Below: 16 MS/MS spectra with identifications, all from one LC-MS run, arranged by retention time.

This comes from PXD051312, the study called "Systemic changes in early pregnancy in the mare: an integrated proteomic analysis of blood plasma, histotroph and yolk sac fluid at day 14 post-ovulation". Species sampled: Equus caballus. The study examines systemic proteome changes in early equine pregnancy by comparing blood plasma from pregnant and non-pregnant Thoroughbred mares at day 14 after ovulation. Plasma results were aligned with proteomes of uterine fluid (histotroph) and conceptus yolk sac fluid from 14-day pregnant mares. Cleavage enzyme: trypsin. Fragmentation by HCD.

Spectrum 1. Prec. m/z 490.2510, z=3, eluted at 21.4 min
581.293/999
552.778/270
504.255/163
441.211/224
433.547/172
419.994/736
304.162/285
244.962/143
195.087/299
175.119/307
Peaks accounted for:
  175.119 y1
  304.162 y2
  504.255 y8^2
  552.778 y9^2
  581.293 y10^2
  433.547 y11^3
  195.087 internal GH
First choice: LGHGPPPRHSEER
Certainty: very likely, 90%
Modifications: none; Calculated mass: 1467.7331 Da; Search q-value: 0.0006; Taxon: Equus caballus

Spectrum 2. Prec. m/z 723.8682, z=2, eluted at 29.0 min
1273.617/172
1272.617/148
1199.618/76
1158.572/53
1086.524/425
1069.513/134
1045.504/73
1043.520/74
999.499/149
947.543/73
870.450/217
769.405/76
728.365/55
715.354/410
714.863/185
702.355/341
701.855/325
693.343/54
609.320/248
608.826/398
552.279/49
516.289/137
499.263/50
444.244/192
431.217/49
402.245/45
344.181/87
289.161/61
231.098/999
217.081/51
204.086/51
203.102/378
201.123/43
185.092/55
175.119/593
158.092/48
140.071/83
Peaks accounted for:
  175.119 y1
  289.161 y2
  402.245 y3
  516.289 y4
  444.244 y7^2
  552.279 y9^2
  608.826 y10^2
  231.098 b2
  344.181 b3
  431.217 b4
  1045.504 b9
  1158.572 b10
  1272.617 b11
  158.092 y1-NH3
  499.263 y4-NH3
  769.405 y6-NH3
  870.450 y7-NH3
  999.499 y8-NH3
  1086.524 y9-NH3
  1199.618 y10-NH3
  203.102 a2
  714.863 p-H2O^2
  715.354 p-NH3^2
  201.123 internal IS
  217.081 internal SE
  1273.617 b11 M+1
First choice: TEISETNRNINR
Certainty: near certain, 99%
Modifications: none; Calculated mass: 1445.7223 Da; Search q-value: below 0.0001; Taxon: Equus caballus

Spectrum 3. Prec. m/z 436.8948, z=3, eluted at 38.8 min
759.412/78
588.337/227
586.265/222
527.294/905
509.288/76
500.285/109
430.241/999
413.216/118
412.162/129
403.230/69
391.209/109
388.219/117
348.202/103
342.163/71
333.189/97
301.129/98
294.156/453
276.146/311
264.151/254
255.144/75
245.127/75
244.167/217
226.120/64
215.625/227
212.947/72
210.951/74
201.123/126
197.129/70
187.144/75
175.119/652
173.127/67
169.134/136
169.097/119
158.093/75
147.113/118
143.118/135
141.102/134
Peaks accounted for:
  175.119 y1
  333.189 y3
  430.241 y4
  215.625 y4^2
  527.294 y5
  264.151 y5^2
  294.156 b3
  586.265 b5
  342.163 b6^2
  158.093 y1-NH3
  245.127 y2-NH3
  413.216 y4-NH3
  509.288 y5-H2O
  255.144 y5-H2O^2
  276.146 b3-H2O
  141.102 internal PA-CO
  169.097 internal PA
  169.134 internal PV-CO
  197.129 internal PV
  301.129 internal HY
First choice: GVHYEPVPPASR
Certainty: near certain, 99%
Modifications: none; Calculated mass: 1307.6622 Da; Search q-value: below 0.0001; Taxon: Equus caballus

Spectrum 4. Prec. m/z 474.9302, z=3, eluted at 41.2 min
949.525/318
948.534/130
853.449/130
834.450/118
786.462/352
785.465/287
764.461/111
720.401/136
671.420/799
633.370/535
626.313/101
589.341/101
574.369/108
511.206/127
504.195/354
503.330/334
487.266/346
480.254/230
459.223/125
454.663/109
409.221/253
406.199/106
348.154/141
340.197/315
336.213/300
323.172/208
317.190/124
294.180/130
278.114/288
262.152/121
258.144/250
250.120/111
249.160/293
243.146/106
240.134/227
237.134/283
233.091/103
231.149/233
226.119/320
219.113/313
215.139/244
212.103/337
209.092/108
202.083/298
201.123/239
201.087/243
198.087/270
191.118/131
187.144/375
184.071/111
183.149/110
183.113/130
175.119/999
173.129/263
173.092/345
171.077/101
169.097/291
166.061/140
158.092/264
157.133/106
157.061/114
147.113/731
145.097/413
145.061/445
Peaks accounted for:
  147.113 y1
  294.180 y2
  633.370 y5
  317.190 y5^2
  720.401 y6
  834.450 y7
  589.341 b5
  409.221 y7-NH3^2
  459.223 b4-NH3
First choice: KFAELNSPNKFK
Certainty: very likely, 90%
Modifications: none; Calculated mass: 1421.7667 Da; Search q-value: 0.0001

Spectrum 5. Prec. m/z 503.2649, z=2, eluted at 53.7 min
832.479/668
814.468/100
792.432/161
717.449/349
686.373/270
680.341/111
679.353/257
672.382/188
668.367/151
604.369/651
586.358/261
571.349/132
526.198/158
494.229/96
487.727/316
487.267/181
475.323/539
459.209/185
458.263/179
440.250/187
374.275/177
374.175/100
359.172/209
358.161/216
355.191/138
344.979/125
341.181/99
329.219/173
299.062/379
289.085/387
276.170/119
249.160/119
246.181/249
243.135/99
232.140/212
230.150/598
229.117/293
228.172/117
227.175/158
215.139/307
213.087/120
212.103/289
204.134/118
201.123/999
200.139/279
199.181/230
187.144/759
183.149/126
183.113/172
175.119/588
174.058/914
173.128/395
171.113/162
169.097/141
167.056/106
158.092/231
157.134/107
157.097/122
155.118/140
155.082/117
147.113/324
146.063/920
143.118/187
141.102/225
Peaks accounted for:
  147.113 y1
  246.181 y2
  374.275 y3
  475.323 y4
  604.369 y5
  717.449 y6
  832.479 y7
  174.058 b1
  289.085 b2
  228.172 y2-H2O
  586.358 y5-H2O
  814.468 y7-H2O
  146.063 a1
  374.175 a3
  329.219 internal TKV
  358.161 internal DLE
  458.263 internal ETKV
  459.209 internal DLET
First choice: (ac)-MDLETKVK
Certainty: very likely, 90%
Modifications: acetylation on the N-terminus; Calculated mass: 1004.5212 Da; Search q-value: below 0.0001; Taxon: Equus caballus

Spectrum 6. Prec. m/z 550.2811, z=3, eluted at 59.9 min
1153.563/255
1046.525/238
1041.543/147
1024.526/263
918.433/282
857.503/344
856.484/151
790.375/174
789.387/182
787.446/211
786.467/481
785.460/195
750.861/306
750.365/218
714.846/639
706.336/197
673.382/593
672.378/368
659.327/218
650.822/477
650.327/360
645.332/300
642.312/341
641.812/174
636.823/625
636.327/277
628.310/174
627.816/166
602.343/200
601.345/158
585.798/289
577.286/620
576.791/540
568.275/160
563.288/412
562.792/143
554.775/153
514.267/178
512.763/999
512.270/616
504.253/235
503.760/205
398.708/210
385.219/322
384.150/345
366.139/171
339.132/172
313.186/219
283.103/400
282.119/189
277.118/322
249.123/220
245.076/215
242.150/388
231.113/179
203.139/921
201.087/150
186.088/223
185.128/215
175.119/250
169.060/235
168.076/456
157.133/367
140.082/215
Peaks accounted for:
  203.139 y2
  186.088 b2
  1041.543 b9
  585.798 b10^2
  659.327 b11^2
  185.128 y2-H2O
  168.076 b2-H2O
  169.060 b2-NH3
  282.119 b3-H2O
  283.103 b3-NH3
  384.150 b4-NH3
  398.708 b7-NH3^2
  1024.526 b9-NH3
  512.270 b9-H2O^2
  512.763 b9-NH3^2
  1153.563 b10-NH3
  576.791 b10-H2O^2
  577.286 b10-NH3^2
  650.327 b11-H2O^2
  650.822 b11-NH3^2
  714.846 b12-H2O^2
  750.365 b13-H2O^2
  750.861 b13-NH3^2
  201.087 internal EA
  245.076 internal DE
  249.123 internal EF-CO
  277.118 internal EF
  385.219 internal RID
First choice: QGNTKQRIDEFEAL
Certainty: very likely, 90%
Modifications: none; Calculated mass: 1647.8216 Da; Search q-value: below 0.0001; Taxon: Equus caballus

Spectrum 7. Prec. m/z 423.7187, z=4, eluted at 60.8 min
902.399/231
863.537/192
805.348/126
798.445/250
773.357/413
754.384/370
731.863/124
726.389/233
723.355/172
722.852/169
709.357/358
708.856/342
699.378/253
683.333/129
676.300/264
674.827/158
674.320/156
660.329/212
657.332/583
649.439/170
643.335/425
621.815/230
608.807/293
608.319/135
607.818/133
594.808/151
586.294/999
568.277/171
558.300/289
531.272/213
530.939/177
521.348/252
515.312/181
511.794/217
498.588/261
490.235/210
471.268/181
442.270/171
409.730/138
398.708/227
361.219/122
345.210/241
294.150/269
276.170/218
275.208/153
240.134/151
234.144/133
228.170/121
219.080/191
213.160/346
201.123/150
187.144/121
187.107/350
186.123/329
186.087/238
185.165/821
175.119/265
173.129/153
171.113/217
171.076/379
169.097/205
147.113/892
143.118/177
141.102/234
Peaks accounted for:
  147.113 y1
  345.210 y6^2
  409.730 y7^2
  498.588 y13^3
  530.939 y14^3
  171.113 a2
  531.272 y14^3 M+1
First choice: TPARFDADELRAAMK
Certainty: very likely, 90%
Modifications: none; Calculated mass: 1690.8461 Da; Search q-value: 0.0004

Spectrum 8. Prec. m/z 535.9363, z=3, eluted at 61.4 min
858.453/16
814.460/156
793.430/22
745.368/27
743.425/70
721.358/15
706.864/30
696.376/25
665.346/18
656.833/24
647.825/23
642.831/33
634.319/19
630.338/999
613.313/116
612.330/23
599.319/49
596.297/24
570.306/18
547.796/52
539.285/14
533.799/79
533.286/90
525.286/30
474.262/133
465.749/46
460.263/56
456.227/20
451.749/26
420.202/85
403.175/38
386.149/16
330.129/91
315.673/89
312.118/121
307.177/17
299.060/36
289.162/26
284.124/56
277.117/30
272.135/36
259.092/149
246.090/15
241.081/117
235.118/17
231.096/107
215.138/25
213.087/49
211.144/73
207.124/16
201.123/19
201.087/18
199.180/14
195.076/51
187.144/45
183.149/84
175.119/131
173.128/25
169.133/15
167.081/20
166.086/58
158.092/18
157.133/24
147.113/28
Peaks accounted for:
  166.086 y1
  474.262 b8^2
  547.796 b9^2
  613.313 b10^2
  656.833 b11^2
  277.117 y2-NH3
  696.376 b6-NH3
  793.430 b7-NH3
  465.749 b8-NH3^2
  647.825 b11-H2O^2
First choice: RLESARPHFMSQF
Certainty: very likely, 90%
Modifications: none; Calculated mass: 1604.7882 Da; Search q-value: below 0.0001; Taxon: Equus caballus
Probable second peptide in the scan: EEALPLMNR/2 at m/z 536.78, with y1 175.119, b2 259.092, y2 289.162, b3 330.129, y3 420.202, y4 533.286, y5 630.338, y6 743.425, y7 814.460

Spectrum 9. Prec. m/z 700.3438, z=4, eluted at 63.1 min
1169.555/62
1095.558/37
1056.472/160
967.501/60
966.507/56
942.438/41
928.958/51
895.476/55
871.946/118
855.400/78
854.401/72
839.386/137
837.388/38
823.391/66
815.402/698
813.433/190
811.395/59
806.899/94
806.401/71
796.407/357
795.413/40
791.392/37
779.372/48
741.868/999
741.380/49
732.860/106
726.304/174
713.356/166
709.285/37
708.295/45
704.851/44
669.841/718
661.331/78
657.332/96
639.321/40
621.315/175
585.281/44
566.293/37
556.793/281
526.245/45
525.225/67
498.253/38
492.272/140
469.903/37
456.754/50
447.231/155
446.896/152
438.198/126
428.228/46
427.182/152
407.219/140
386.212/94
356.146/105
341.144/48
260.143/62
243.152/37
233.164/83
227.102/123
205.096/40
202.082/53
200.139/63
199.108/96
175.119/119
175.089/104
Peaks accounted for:
  175.119 y1
  386.212 y3
  813.433 y7
  407.219 y7^2
  456.754 y8^2
  492.272 y9^2
  556.793 y10^2
  621.315 y11^2
  669.841 y12^2
  446.896 y12^3
  713.356 y13^2
  741.868 y14^2
  815.402 y15^2
  871.946 y16^2
  928.958 y17^2
  823.391 y24^3
  428.228 b4
  639.321 b7
  855.400 b9
  942.438 b10
  1056.472 b11
  1169.555 b12
  585.281 b12^2
  779.372 b16^2
  795.413 y7-H2O
  796.407 y7-NH3
  895.476 y8-NH3
  966.507 y9-NH3
  1095.558 y10-NH3
  661.331 y12-NH3^2
  704.851 y13-NH3^2
  732.860 y14-H2O^2
  806.401 y15-H2O^2
  806.899 y15-NH3^2
  175.089 a2
  199.108 internal PE-CO
  202.082 internal SN
  205.096 internal FG
  227.102 internal PE
  260.143 internal MK
  341.144 internal PGGE
  356.146 internal PEE
  427.182 internal PEEA
  438.198 internal PPGGE
  447.231 y12^3 M+1
First choice: AMKPPGGESSNLFGSPEEAVPSSRPNR
Certainty: near certain, 99%
Modifications: none; Calculated mass: 2797.3453 Da; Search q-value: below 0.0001; Taxon: Equus caballus

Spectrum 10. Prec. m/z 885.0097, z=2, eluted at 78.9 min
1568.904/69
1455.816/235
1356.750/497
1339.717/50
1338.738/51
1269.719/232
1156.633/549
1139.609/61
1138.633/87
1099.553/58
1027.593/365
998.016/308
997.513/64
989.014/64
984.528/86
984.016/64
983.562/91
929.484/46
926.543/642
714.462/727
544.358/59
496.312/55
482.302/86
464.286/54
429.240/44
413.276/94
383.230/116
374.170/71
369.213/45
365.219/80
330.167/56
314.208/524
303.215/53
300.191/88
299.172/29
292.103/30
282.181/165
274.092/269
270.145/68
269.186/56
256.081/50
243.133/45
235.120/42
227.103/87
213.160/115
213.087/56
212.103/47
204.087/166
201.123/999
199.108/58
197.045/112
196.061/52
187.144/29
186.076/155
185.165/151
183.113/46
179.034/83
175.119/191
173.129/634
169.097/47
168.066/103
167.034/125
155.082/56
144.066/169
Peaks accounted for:
  175.119 y1
  303.215 y2
  544.358 y4
  714.462 y6
  926.543 y8
  1027.593 y9
  1156.633 y10
  1269.719 y11
  1356.750 y12
  1455.816 y13
  1568.904 y14
  201.123 b2
  314.208 b3
  413.276 b4
  1138.633 y10-H2O
  1139.609 y10-NH3
  1338.738 y12-H2O
  1339.717 y12-NH3
  183.113 b2-H2O
  482.302 b5-H2O
  173.129 a2
  185.165 internal VI-CO
  199.108 internal TP
  213.087 internal PD
  213.160 internal VI
  243.133 internal IE
  282.181 internal IVS-H2O
  299.172 internal GIQ
  300.191 internal IVS
  330.167 internal SIE
First choice: TVIVSIETPDGIQIKR
Certainty: near certain, 99%
Modifications: none; Calculated mass: 1768.0094 Da; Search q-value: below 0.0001; Taxon: Equus caballus

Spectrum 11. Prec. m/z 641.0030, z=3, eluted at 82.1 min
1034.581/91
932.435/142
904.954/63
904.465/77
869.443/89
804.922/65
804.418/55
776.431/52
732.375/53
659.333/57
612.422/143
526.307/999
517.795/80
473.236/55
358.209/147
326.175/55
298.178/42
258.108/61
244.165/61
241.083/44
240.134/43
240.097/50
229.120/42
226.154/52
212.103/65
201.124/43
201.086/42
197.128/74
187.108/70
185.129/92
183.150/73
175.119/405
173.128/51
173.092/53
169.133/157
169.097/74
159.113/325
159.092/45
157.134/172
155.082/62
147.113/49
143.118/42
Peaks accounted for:
  147.113 y1
  244.165 y2
  358.209 y4
  473.236 y5
  659.333 y7
  932.435 y10
  187.108 b2
  226.154 y2-H2O
  169.097 b2-H2O
  159.113 a2
  212.103 internal GGP
First choice: SVIDPIPAPVGESSVDGGPK
Certainty: very likely, 90%
Modifications: none; Calculated mass: 1919.9840 Da; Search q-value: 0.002; Taxon: Equus caballus

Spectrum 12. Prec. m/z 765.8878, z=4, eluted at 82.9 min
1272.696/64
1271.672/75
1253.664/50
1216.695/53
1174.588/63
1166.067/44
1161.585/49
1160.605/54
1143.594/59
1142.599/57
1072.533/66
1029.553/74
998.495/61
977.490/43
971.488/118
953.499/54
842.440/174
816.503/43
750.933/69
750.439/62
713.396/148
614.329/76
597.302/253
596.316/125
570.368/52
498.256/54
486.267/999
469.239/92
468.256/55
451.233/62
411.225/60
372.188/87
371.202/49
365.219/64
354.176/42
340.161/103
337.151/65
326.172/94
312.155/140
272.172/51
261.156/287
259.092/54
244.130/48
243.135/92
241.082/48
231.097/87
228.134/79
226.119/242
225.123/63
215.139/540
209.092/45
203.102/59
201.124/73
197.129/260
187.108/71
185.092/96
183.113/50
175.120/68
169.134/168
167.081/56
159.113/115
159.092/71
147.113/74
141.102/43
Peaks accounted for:
  147.113 y1
  261.156 y2
  486.267 y4
  614.329 y5
  713.396 y6
  842.440 y7
  971.488 y8
  1072.533 y9
  243.135 b2
  1143.594 b10
  1271.672 b11
  1174.588 b21^2
  244.130 y2-NH3
  372.188 y3-NH3
  468.256 y4-H2O
  469.239 y4-NH3
  597.302 y5-NH3
  225.123 b2-H2O
  312.155 b3-H2O
  411.225 b4-H2O
  498.256 b5-H2O
  1253.664 b11-H2O
  1166.067 b21-NH3^2
  215.139 a2
  159.113 internal SV-CO
  169.134 internal PV-CO
  183.113 internal IS-H2O
  185.092 internal TT-H2O
  187.108 internal SV
  197.129 internal PV
  201.124 internal IS
  203.102 internal TT
  226.119 internal QP
  228.134 internal VQ
  231.097 internal TE
  241.082 internal EE-H2O
  259.092 internal EE
  326.172 internal PVE
  340.161 internal PQN
  354.176 internal QPQ
  159.092 Imm-W
First choice: EISVSWLRDGKPVESGFTTEEVQPQNK
Certainty: very likely, 90%
Modifications: none; Calculated mass: 3059.5200 Da; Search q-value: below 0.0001; Taxon: Equus caballus

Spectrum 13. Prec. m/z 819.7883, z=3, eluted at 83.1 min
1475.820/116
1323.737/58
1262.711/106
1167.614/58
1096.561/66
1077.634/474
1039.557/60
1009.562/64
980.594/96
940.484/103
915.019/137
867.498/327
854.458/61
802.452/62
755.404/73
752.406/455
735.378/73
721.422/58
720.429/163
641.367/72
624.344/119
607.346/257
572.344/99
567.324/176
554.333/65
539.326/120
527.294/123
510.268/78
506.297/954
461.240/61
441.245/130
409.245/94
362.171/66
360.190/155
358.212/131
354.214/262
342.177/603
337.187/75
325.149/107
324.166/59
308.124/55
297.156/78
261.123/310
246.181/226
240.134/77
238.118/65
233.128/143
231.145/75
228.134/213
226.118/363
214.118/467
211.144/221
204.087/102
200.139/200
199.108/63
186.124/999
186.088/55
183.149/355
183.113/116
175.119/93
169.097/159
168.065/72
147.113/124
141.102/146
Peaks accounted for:
  147.113 y1
  246.181 y2
  409.245 y3
  506.297 y4
  607.346 y5
  720.429 y6
  867.498 y7
  1077.634 y9
  1262.711 y11
  1475.820 y14
  915.019 y17^2
  214.118 b2
  342.177 b3
  441.245 b4
  1039.557 b10
  324.166 b3-H2O
  325.149 b3-NH3
  510.268 b5-H2O
  186.124 a2
  183.149 internal PL-CO
  186.088 internal GQ
  199.108 internal TP
  200.139 internal VQ-CO
  211.144 internal PL
  226.118 internal PQ
  228.134 internal VQ
  233.128 internal PY-CO
  261.123 internal PY
  354.214 internal PQK
  358.212 internal PLF
  360.190 internal PYV
  362.171 internal TPY
  461.240 internal TPYV
  567.324 internal PQKGGV
  572.344 internal PLFLT
First choice: NVQVSTPQKGGVGQPLFLTPYVK
Certainty: near certain, 99%
Modifications: none; Calculated mass: 2456.3427 Da; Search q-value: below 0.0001; Taxon: Equus caballus

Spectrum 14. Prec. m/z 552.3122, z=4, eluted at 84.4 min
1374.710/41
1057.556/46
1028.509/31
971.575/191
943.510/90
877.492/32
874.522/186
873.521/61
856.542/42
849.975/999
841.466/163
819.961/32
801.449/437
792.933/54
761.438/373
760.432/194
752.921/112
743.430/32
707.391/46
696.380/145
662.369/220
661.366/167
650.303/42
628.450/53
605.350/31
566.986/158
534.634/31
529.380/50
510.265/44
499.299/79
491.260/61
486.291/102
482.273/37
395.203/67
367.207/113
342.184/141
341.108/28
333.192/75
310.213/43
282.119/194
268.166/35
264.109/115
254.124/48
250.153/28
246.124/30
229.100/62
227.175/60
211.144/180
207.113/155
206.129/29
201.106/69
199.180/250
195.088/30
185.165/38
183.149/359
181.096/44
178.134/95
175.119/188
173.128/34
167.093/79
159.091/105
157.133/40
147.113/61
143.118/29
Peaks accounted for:
  175.119 y1
  696.380 y11^2
  752.921 y12^2
  801.449 y13^2
  534.634 y13^3
  849.975 y14^2
  566.986 y14^3
  227.175 b2
  943.510 y7-NH3
  1057.556 y8-NH3
  792.933 y13-NH3^2
  841.466 y14-NH3^2
  199.180 a2
  264.109 internal SGH-H2O
  268.166 internal PLG
  282.119 internal SGH
  395.203 internal LSGH
First choice: ILSGHPPLGFLNPRLYQQR
Certainty: very likely, 90%
Modifications: none; Calculated mass: 2205.2171 Da; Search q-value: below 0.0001; Taxon: Equus caballus
Probable second peptide in the scan: MPIVGLGTWK/2 at m/z 551.31, with y1 147.113, b2 229.100, y2 333.192, b3 342.184, y4 491.260, y6 661.366, y7 760.432, y8 873.521

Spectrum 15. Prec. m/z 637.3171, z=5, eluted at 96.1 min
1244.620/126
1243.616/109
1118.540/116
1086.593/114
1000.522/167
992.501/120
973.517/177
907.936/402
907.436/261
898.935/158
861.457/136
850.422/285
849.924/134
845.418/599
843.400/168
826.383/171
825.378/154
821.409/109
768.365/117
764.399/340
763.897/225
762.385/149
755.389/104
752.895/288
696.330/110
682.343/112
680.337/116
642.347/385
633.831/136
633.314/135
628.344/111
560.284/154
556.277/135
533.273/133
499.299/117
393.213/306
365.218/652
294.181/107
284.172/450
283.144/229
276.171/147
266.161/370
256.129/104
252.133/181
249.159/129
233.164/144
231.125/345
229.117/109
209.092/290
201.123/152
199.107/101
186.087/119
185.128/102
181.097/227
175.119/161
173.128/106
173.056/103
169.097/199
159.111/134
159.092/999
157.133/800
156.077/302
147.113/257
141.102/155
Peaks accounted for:
  147.113 y1
  294.181 y2
  845.418 y7
  973.517 y8
  1086.593 y9
  752.895 y13^2
  762.385 b7
  861.457 b8
  992.501 b9
  633.314 b11^2
  276.171 y2-H2O
  1244.620 b23-H2O^2
  256.129 internal PAS
  159.092 Imm-W
First choice: DKNHPAVVMWSVANEPASYLKPAGYYFK
Certainty: very likely, 90%
Modifications: none; Calculated mass: 3181.5695 Da; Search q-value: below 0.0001

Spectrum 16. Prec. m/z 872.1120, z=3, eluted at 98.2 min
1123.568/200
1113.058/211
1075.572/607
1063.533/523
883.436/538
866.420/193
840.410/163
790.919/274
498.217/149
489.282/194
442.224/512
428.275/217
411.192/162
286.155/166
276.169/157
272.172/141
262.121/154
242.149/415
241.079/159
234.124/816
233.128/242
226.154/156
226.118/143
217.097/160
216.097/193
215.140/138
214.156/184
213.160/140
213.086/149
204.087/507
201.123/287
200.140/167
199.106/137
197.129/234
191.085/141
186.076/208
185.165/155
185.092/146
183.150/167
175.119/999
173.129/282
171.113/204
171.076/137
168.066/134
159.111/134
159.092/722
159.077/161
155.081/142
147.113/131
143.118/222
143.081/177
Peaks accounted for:
  175.119 y1
  428.275 y3
  883.436 y6
  442.224 y6^2
  790.919 y13^2
  1063.533 y18^2
  1113.058 y19^2
  262.121 b2
  489.282 b4
  866.420 y6-NH3
  234.124 a2
First choice: NFKVSNTQDALVSIVDYYEPRR
Certainty: very likely, 90%
Modifications: none; Calculated mass: 2613.3187 Da; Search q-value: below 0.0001; Taxon: Equus caballus